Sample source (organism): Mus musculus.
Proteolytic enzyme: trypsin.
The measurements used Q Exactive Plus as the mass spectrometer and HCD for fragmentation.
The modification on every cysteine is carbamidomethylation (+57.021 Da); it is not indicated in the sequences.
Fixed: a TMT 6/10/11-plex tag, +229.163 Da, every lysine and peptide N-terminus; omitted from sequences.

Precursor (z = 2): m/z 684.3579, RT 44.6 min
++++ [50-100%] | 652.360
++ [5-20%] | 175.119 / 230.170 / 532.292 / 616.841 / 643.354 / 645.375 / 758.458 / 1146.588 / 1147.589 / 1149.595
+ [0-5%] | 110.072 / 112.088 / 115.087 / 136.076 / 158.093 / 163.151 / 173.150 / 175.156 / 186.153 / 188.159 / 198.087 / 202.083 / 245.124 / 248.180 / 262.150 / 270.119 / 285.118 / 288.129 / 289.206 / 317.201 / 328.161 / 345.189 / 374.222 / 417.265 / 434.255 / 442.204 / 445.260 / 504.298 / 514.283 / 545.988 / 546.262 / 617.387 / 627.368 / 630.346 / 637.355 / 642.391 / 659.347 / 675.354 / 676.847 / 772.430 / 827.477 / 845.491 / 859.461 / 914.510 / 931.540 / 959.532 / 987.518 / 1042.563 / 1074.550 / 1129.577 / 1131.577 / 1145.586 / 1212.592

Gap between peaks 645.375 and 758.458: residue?
For a gap of 113.083, the match is leucine or isoleucine (L/I), with residue mass 113.084.

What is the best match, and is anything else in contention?
SGASLLSNM(+15.99)SR
Estimated probability: 0.99

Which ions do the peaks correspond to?
112.088 = imm(R-NH3), 158.093 = y1-NH3, 175.119 = y1, 230.170 = intact tag, 245.124 = y2-NH3, 262.150 = y2, 289.206 = a1, 317.201 = b1, 345.189 = y3-CH4SO, 374.222 = b2, 417.265 = a3, 445.260 = b3, 504.298 = a4, 514.283 = b4-H2O, 532.292 = b4, 546.262 = y5-CH4SO, 627.368 = b5-H2O, 645.375 = b5, 652.360 = precursor-CH4SO^2, 659.347 = y6-CH4SO, 675.354 = precursor-H2O^2, 758.458 = b6, 772.430 = y7-CH4SO, 827.477 = b7-H2O, 845.491 = b7, 859.461 = y8-CH4SO, 931.540 = a8, 959.532 = b8, 987.518 = y10-CH4SO, 1042.563 = b9-CH4SO

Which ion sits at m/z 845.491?
The peak at m/z 845.491 comes from b7, that is, the first 7 residues (SGASLLS), charge 1+.

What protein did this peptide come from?
Plakophilin-1 (Pkp1, P97350), residues 594 to 604.

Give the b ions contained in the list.
b1, b2, b3, b4, b5, b6, b7 and b8.

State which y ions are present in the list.
y1 and y2.